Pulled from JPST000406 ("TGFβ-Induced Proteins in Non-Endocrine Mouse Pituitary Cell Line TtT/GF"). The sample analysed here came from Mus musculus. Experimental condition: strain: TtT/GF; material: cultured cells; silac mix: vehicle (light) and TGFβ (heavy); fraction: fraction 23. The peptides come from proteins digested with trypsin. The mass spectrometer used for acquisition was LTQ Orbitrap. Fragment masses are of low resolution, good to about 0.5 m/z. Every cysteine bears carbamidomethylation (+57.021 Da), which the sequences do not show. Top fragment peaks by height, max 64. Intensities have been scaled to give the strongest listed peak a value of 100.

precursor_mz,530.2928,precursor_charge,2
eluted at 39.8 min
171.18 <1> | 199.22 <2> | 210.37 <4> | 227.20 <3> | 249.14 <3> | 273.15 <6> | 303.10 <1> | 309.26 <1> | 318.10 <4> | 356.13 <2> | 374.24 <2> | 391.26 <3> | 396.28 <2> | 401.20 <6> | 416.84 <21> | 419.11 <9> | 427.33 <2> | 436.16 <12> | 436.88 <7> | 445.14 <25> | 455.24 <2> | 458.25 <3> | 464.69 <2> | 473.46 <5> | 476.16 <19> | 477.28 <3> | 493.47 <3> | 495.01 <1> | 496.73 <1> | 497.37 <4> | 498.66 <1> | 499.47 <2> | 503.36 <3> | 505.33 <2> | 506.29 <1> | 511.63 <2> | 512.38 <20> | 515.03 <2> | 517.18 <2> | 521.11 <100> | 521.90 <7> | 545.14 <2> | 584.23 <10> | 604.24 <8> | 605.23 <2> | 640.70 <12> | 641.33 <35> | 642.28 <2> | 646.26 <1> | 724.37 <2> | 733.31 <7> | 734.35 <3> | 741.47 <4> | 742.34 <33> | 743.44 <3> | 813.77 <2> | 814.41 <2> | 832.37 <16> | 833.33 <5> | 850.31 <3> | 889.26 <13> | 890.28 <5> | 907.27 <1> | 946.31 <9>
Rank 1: LGFTGSTSVGK[Label:13C(6)]
ID confidence: 0.99
Mods: a heavy SILAC label on K11
Theoretical neutral mass: 1058.5704 Da
Intensity explained: 69%
Bonds covered: 8 of 10
Protein match: Mitochondrial 10-formyltetrahydrofolate dehydrogenase (Aldh1l2, Q8K009)
Protein positions: 667-677
Taxon: Mus musculus
Precursor neutral mass: 1058.571 Da
Residues whose order the peaks leave open: S8-V9, G10-K11
Fragment matches:
171.18 <1> = none | 199.22 <2> = none | 210.37 <4> = none | 227.20 <3> = none | 249.14 <3> = y5^2 | 273.15 <6> = none | 303.10 <1> = none | 309.26 <1> = none | 318.10 <4> = b3 | 356.13 <2> = none | 374.24 <2> = none | 391.26 <3> = a4 | 396.28 <2> = y4 | 401.20 <6> = b4-H2O | 416.84 <21> = none | 419.11 <9> = b4 | 427.33 <2> = none | 436.16 <12> = y9-H2O^2 | 436.88 <7> = none | 445.14 <25> = y9^2 | 455.24 <2> = none | 458.25 <3> = b5-H2O | 464.69 <2> = none | 473.46 <5> = none | 476.16 <19> = b5 | 477.28 <3> = b5 M+1 | 493.47 <3> = none | 495.01 <1> = none | 496.73 <1> = none | 497.37 <4> = none | 498.66 <1> = none | 499.47 <2> = none | 503.36 <3> = none | 505.33 <2> = none | 506.29 <1> = none | 511.63 <2> = none | 512.38 <20> = none | 515.03 <2> = none | 517.18 <2> = none | 521.11 <100> = parent-H2O^2 | 521.90 <7> = none | 545.14 <2> = none | 584.23 <10> = y6 | 604.24 <8> = none | 605.23 <2> = none | 640.70 <12> = none | 641.33 <35> = y7 | 642.28 <2> = y7 M+1 | 646.26 <1> = none | 724.37 <2> = y8-H2O | 733.31 <7> = b8-H2O | 734.35 <3> = b8-H2O M+1 | 741.47 <4> = none | 742.34 <33> = y8 | 743.44 <3> = y8 M+1 | 813.77 <2> = none | 814.41 <2> = none | 832.37 <16> = b9-H2O | 833.33 <5> = b9-H2O M+1 | 850.31 <3> = b9 | 889.26 <13> = y9 or b10-H2O | 890.28 <5> = none | 907.27 <1> = none | 946.31 <9> = y10